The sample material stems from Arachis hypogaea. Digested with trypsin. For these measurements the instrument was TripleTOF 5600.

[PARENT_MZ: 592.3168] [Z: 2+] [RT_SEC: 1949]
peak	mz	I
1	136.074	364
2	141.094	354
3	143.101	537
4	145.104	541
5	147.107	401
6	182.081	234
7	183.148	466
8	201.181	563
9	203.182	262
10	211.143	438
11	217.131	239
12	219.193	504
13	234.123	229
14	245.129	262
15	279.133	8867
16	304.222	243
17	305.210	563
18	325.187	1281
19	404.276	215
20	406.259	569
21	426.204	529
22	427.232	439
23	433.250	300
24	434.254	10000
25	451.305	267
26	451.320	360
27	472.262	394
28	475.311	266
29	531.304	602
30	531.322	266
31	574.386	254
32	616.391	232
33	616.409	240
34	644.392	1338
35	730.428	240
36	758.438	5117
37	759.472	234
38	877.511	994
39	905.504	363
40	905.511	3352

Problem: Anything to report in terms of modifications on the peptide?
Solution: Yes. Modification list: an iTRAQ 8-plex tag on the N-terminus.

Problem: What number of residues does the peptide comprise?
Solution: It has 7 residues.

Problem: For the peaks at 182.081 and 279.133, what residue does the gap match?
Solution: That is a gap of 97.052, so it matches proline (P) (residue mass 97.053).

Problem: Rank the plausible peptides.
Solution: (itraq8)-EPLNFPY, almost certain, 99%

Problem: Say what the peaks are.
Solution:
imm Y: 136.074
y1: 182.081
internal PL-CO: 183.148
internal PL: 211.143
internal FP: 245.129
y2: 279.133
internal PLN: 325.187
a1: 406.259
y3: 426.204
b1: 434.254
b2: 531.304
a3: 616.391
b3: 644.392
b4: 758.438
a5: 877.511
b5: 905.504

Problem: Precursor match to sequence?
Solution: The calculated value is m/z 592.3187, and the resulting error is -3.2 ppm.

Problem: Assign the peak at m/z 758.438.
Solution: For m/z 758.438, the assignment is b4: the first 4 residues (EPLN), charge 1+.

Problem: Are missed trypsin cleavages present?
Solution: None were missed.

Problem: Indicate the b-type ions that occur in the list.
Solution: b1, b2, b3, b4 and b5.